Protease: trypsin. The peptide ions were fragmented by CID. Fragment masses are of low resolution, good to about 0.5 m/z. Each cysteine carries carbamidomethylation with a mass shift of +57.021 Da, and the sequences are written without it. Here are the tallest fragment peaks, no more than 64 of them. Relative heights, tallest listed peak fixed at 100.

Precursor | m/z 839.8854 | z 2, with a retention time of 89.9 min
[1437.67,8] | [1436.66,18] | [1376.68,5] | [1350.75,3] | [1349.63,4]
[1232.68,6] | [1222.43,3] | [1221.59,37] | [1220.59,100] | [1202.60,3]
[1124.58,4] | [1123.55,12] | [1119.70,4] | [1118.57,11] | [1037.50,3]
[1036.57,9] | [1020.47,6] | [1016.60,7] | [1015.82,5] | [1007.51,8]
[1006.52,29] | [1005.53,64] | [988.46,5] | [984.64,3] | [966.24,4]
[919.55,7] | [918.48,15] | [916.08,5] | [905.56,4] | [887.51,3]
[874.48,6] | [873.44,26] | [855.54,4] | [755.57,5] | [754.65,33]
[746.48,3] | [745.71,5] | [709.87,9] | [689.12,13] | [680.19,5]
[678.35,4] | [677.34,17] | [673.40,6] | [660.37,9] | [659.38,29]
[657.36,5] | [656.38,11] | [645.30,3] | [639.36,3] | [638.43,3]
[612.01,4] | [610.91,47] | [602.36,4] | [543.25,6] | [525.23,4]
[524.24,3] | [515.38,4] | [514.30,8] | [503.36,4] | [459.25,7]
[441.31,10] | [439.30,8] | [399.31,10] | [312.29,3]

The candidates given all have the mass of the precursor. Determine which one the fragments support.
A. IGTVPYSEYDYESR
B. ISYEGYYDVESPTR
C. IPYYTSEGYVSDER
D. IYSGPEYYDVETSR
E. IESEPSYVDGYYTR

Answer E: IESEPSYVDGYYTR.

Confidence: 99%
Peak annotations: 439.30 (y3); 602.36 (y4); 659.38 (y5); 873.44 (y7); 1036.57 (y8); 1123.55 (y9); 1220.59 (y10); 610.91 (y10^2+); 1349.63 (y11); 1436.66 (y12); 459.25 (b4); 905.56 (b8); 1020.47 (b9); 1202.60 (y10-H2O); 709.87 (y12-H2O^2+); 312.29 (b3-H2O); 441.31 (b4-H2O); 887.51 (b8-H2O); 660.37 (y5 isotope); 874.48 (y7 isotope); 1037.50 (y8 isotope); 1124.58 (y9 isotope); 1221.59 (y10 isotope); 1350.75 (y11 isotope); 1437.67 (y12 isotope)